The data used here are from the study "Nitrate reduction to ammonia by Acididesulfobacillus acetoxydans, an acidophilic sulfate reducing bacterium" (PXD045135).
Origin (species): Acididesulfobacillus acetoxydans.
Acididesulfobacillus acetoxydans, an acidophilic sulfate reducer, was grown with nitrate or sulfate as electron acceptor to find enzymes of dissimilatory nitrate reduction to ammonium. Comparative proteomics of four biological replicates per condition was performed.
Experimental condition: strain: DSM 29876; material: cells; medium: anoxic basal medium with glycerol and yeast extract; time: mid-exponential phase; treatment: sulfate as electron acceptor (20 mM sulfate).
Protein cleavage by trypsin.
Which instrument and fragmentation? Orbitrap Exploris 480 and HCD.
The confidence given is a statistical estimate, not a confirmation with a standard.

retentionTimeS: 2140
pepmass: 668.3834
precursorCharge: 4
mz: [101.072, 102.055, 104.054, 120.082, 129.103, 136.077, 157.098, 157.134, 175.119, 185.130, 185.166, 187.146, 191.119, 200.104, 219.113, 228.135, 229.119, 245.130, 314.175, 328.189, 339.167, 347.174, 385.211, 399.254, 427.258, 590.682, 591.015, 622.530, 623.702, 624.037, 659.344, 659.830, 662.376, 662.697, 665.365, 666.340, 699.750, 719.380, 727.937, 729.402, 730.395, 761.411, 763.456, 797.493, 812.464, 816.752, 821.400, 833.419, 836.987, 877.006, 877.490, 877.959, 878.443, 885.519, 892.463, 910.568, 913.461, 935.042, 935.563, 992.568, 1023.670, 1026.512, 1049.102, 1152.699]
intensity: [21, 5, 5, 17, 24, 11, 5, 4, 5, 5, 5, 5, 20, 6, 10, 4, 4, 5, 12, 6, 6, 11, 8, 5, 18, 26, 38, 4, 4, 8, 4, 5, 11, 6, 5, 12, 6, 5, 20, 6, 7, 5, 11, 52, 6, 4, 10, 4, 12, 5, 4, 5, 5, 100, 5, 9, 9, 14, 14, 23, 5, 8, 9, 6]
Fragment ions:
175.12,y1+ +R
727.94,y13++
763.46,y14++ +A
836.99,y15++ +F
885.52,y16++ +P
590.68,y16+++
935.04,y17++ +V
623.70,y17+++
992.57,y18++ +D
1049.10,y19++ +I
699.75,y19+++
219.11,b2+ +AF
347.17,b3+ +Q
877.01,y16-NH3++
191.12,a2+
129.10,int GV-CO
157.10,int GV
200.10,int QA
228.14,int AGV
229.12,int ID
245.13,int PF
328.19,int VID
385.21,int GVID
427.26,int VIDV
101.07,Q immonium
120.08,F immonium
591.02,y16+++ isotope
624.04,y17+++ isotope
Putative peptide: AFQAGVIDVPFAPSRFNVGKILPAR (90%)
Mods: none
Calculated monoisotopic mass: 2669.4806 Da
Explained intensity: 61%
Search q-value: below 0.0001
Protein: Glutamate mutase epsilon subunit (glmE, A0A8S0VVH7)
Taxon: Acididesulfobacillus acetoxydans